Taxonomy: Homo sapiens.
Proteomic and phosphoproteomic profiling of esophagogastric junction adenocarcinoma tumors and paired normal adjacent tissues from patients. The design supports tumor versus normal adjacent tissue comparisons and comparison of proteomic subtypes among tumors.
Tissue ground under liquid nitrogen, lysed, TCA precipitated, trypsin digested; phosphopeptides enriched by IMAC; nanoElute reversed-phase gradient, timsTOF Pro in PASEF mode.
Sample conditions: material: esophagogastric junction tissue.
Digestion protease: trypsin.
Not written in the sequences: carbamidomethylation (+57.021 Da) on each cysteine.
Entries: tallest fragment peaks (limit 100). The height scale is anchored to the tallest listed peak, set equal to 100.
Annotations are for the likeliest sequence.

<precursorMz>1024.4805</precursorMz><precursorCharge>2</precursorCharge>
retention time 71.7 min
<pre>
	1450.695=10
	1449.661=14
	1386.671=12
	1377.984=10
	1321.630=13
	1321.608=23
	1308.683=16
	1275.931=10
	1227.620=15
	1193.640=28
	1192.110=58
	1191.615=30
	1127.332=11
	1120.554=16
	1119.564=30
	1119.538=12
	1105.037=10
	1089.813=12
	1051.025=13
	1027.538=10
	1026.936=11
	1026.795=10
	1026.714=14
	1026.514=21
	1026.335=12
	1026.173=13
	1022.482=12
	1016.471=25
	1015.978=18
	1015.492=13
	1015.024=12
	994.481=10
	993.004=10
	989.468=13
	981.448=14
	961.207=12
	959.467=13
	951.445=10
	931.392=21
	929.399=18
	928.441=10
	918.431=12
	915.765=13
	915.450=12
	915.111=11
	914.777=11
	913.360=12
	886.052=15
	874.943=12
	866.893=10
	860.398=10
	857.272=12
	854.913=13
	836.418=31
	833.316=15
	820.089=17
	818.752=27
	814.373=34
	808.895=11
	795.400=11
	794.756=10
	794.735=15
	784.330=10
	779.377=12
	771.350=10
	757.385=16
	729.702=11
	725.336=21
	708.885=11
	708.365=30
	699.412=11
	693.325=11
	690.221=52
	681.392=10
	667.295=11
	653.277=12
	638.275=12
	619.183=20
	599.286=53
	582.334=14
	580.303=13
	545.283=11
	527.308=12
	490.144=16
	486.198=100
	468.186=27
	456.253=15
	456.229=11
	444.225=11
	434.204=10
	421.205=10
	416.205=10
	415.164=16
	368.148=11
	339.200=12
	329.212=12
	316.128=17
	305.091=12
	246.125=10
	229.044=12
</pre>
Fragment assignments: {"y4": 580.303, "y5 +Q": 708.365, "y6 +Q": 836.418, "y7 +W": 1022.482, "y8 +P": 1119.564, "y10 +SD": 1321.608, "y11 +Q": 1449.661, "y11²⁺": 725.336, "y15²⁺": 918.431, "b4": 415.164, "b5 +A": 486.198, "b6 +L": 599.286, "b8 +QS": 814.373, "b9 +D": 929.399, "y13-NH3²⁺": 808.895, "b5-H2O": 468.186, "a3": 316.128, "prec-NH3²⁺": 1015.978, "prec-NH3²⁺ 13C": 1016.471}
What it could be:
* [Delta:H(2)C(2)]-EGMAALQSDPWQQELYR 0.90
Error: -0.2 ppm
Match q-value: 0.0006